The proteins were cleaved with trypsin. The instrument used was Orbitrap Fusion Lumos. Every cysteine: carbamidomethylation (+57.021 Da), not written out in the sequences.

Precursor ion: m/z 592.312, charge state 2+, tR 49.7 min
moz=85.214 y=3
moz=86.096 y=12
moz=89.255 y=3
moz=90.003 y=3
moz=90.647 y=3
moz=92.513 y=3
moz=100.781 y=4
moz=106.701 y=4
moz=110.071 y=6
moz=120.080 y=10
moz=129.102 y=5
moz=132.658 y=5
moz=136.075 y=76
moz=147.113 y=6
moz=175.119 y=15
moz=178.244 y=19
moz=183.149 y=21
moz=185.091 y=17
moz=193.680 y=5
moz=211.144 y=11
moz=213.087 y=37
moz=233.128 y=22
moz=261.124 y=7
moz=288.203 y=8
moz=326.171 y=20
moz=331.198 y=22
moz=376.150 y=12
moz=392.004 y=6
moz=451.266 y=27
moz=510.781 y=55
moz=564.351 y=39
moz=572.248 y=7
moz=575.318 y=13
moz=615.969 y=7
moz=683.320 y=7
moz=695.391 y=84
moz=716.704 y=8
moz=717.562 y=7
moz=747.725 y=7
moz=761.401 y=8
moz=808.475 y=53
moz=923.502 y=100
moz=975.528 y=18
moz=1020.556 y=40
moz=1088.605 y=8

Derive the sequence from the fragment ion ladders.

The 2+ precursor at m/z 592.312 corresponds to a neutral mass of 1182.609 Da.

y ions: C-terminus first, starting mass water plus a proton (19.018):
y1 175.119: +156.101 = R
y2 288.203: +113.084 = L/I
y3 451.266: +163.063 = Y
y4 564.351: +113.085 = L/I
y5 695.391: +131.040 = M
y6 808.475: +113.084 = L/I
y7 923.502: +115.027 = D
y8 1020.556: +97.054 = P
Difference between MH+ and the last y ion: 163.06 = Y

b ladder, read from the N-terminal end, beginning with a proton (1.007):
b2 261.124: +260.117 = a gap that could be L/I + M(+15.99), or P + Y
b3 376.150: +115.026 = D

Match: YPDLMLYLR, calculated mass 1182.611 Da. The ladders do not distinguish L from I.

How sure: confident
Fragment annotation:
y1 +R: 175.119
y2 +L: 288.203
y3 +Y: 451.266
y4 +L: 564.351
y5 +M: 695.391
y6 +L: 808.475
y7 +D: 923.502
y8 +P: 1020.556
y8++: 510.781
b2 +YP: 261.124
b3 +D: 376.150
a2: 233.128
PD-CO internal: 185.091
PD internal: 213.087
PDL internal: 326.171
immonium L/I: 86.096
immonium Y: 136.075